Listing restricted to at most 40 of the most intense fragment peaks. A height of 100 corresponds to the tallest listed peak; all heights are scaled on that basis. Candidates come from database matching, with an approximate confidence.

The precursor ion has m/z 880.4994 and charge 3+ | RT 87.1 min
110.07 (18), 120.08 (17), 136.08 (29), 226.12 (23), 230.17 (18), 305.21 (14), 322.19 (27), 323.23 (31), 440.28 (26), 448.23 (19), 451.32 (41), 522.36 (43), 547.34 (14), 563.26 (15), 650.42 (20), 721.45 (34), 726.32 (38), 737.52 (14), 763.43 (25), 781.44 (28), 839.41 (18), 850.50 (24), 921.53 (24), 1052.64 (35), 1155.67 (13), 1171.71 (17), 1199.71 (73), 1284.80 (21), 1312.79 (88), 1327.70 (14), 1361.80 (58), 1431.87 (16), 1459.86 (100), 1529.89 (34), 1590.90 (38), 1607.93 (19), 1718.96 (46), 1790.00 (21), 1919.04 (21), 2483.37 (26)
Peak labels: 451.32 is y1 +K(+304.21), 522.36 is y2 +A, 650.42 is y3 +Q, 721.45 is y4 +A, 850.50 is y5 +E, 921.53 is y6 +A, 1327.70 is y9 +FMQ, 737.52 is b1 +(+304.21)-K(+304.21), 1052.64 is b3 +WE, 1199.71 is b4 +F, 1312.79 is b5 +I, 1459.86 is b6 +F, 1590.90 is b7 +M, 1718.96 is b8 +Q, 1790.00 is b9 +A, 1919.04 is b10 +E, 1171.71 is a4, 1284.80 is a5, 1431.87 is a6, 120.08 is Imm-F, 305.21 is cleaved tag
ID: (+304.21)-K(+304.21)WEFIFMQAEAQAK(+304.21)
Certainty: firm, 99%
Other possibilities: none close
Formula: C105[13C]21H194N22[15N]6O30S | Cleavages seen: 12 of 13 | Protein's organism: Rattus norvegicus | Observed mass: 2638.476 Da | Order not shown by the fragments: W2-E3

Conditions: The sample was obtained from Rattus norvegicus. The sample: material: hippocampus; time: young adult (8 weeks old at start); tmt mix: ethanol gavage and water gavage rats; fraction: 18. Enzyme used for proteolysis: trypsin. The peptides were measured on Q Exactive HF.